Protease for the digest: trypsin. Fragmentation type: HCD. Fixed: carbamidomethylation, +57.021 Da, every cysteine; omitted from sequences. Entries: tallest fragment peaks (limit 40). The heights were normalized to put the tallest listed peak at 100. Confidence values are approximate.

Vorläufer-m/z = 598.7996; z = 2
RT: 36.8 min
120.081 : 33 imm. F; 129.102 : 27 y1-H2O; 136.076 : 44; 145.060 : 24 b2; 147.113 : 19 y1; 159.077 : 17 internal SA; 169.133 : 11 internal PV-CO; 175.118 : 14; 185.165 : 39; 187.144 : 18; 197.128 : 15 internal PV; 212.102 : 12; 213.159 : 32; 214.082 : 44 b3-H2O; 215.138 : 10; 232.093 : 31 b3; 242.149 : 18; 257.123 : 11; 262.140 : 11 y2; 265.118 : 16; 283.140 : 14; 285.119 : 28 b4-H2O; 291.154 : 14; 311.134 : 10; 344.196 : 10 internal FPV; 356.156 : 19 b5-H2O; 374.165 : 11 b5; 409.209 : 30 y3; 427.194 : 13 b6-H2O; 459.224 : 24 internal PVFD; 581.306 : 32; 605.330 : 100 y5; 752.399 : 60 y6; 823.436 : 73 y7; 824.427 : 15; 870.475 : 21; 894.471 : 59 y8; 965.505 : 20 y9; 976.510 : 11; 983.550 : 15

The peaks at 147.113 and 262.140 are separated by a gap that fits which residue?
Observed difference: 115.027. Matching residue: aspartate (D). Residue mass: 115.027.

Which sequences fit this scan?
SGSAAAFPVFDK (0.99)

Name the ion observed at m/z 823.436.
The peak at m/z 823.436 is the ion y7, which here means the last 7 residues (AFPVFDK), charge 1+.

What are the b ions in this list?
b2, b3 and b5.

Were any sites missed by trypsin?
Zero.

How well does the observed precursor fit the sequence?
Calculation gives m/z 598.8009, hence an error of -2.2 ppm.